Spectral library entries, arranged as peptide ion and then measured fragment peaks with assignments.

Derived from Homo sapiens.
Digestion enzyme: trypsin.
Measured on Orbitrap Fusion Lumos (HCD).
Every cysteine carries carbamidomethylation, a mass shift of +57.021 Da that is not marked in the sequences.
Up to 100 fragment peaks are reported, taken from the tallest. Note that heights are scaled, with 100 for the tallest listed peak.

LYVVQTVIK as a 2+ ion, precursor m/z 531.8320
Mz 110.0713 Int 30
Mz 120.0808 Int 100
Mz 129.1023 Int 26 (y1-H2O)
Mz 130.0863 Int 10 (y1-NH3)
Mz 136.0758 Int 62 (imm Y)
Mz 143.1182 Int 5
Mz 147.1129 Int 24 (y1)
Mz 159.0918 Int 5
Mz 166.0613 Int 9
Mz 173.1286 Int 7
Mz 175.1192 Int 15
Mz 178.1345 Int 5
Mz 187.1442 Int 8
Mz 199.1079 Int 5
Mz 199.1806 Int 13
Mz 201.1236 Int 6
Mz 215.1392 Int 5
Mz 221.1287 Int 36
Mz 223.1555 Int 36
Mz 227.1032 Int 9
Mz 227.1754 Int 9
Mz 228.1346 Int 5
Mz 231.0614 Int 6
Mz 233.1652 Int 44
Mz 234.1240 Int 9
Mz 235.1450 Int 5
Mz 242.1510 Int 5
Mz 244.1660 Int 23
Mz 249.1249 Int 16
Mz 249.1603 Int 90 (a2)
Mz 251.1220 Int 6
Mz 251.1507 Int 59
Mz 260.1973 Int 14 (y2)
Mz 261.1600 Int 10
Mz 277.1552 Int 44 (b2)
Mz 304.1295 Int 18
Mz 322.1415 Int 7
Mz 329.1828 Int 5 (internal VQT)
Mz 332.1115 Int 5
Mz 341.2197 Int 38
Mz 353.6592 Int 7
Mz 356.1474 Int 7
Mz 364.2361 Int 11
Mz 376.2246 Int 6 (b3)
Mz 383.1206 Int 9
Mz 390.5535 Int 7
Mz 396.2078 Int 5
Mz 401.1316 Int 13
Mz 402.1860 Int 18
Mz 410.2412 Int 9
Mz 419.1436 Int 5
Mz 424.2193 Int 6
Mz 428.2520 Int 9 (internal VVQT)
Mz 460.3153 Int 8 (y4)
Mz 474.7903 Int 11
Mz 475.2918 Int 12 (b4)
Mz 477.3200 Int 6
Mz 509.3109 Int 9
Mz 523.3133 Int 7
Mz 527.3224 Int 5
Mz 558.3254 Int 13
Mz 561.2844 Int 9
Mz 569.2529 Int 11
Mz 585.3279 Int 19
Mz 588.3724 Int 15 (y5)
Mz 590.4065 Int 5
Mz 605.3439 Int 6
Mz 620.8439 Int 6
Mz 629.3633 Int 42
Mz 630.3585 Int 5
Mz 651.3337 Int 5
Mz 667.7980 Int 10
Mz 674.3614 Int 14
Mz 687.4426 Int 41 (y6)
Mz 689.3625 Int 6
Mz 698.4295 Int 8
Mz 701.4221 Int 12
Mz 706.3113 Int 7
Mz 721.4465 Int 7
Mz 722.3525 Int 5
Mz 742.4476 Int 19
Mz 783.3726 Int 8
Mz 786.5109 Int 76 (y7)
Mz 788.4354 Int 6
Mz 802.4265 Int 9
Mz 803.3655 Int 83
Mz 811.4876 Int 37
Mz 814.5048 Int 5
Mz 832.4411 Int 6
Mz 835.4356 Int 7
Mz 847.4137 Int 7
Mz 877.4261 Int 19
Mz 889.5131 Int 8
Mz 915.5041 Int 5
Mz 916.4579 Int 8
Mz 924.5574 Int 11
Mz 943.5469 Int 8
Mz 949.5730 Int 20 (y8)
Mz 1003.4775 Int 7
Mz 1072.5947 Int 7
Confidence in the match: near certain

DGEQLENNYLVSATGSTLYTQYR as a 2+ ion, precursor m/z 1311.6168
Mz 166.0401 Int 2
Mz 175.1177 Int 4 (y1)
Mz 178.1941 Int 4
Mz 183.4432 Int 3
Mz 208.4526 Int 2
Mz 302.0982 Int 6 (b3)
Mz 315.1299 Int 3 (internal GEQ)
Mz 319.1244 Int 3
Mz 338.1826 Int 5 (y2)
Mz 392.1559 Int 3 (internal NNY)
Mz 412.1474 Int 3 (b4-H2O)
Mz 430.1556 Int 9 (b4)
Mz 455.1771 Int 3
Mz 466.2443 Int 5 (y3)
Mz 543.2430 Int 5 (b5)
Mz 544.2324 Int 4
Mz 567.2903 Int 15 (y4)
Mz 672.2894 Int 5 (b6)
Mz 730.3541 Int 14 (y5)
Mz 745.3020 Int 3
Mz 785.3326 Int 3
Mz 804.3915 Int 3
Mz 843.4320 Int 4 (y6)
Mz 883.3449 Int 10 (b8-NH3)
Mz 884.3611 Int 4
Mz 900.3727 Int 5 (b8)
Mz 944.4793 Int 7 (y7)
Mz 945.4991 Int 4
Mz 950.8238 Int 3
Mz 1018.4161 Int 4
Mz 1031.5221 Int 5 (y8)
Mz 1046.4109 Int 12 (b9-NH3)
Mz 1063.4336 Int 11 (b9)
Mz 1088.5388 Int 24 (y9)
Mz 1159.4930 Int 7 (b10-NH3)
Mz 1189.5819 Int 28 (y10)
Mz 1258.5608 Int 6 (b11-NH3)
Mz 1260.6199 Int 19 (y11)
Mz 1276.5790 Int 4
Mz 1329.6685 Int 5 (y12-H2O)
Mz 1347.6530 Int 100 (y12)
Mz 1446.7189 Int 44 (y13)
Mz 1559.8016 Int 32 (y14)
Mz 1722.8616 Int 11 (y15)
Mz 1836.9232 Int 5 (y16)
Mz 1950.9420 Int 13 (y17)
Confidence in the match: near certain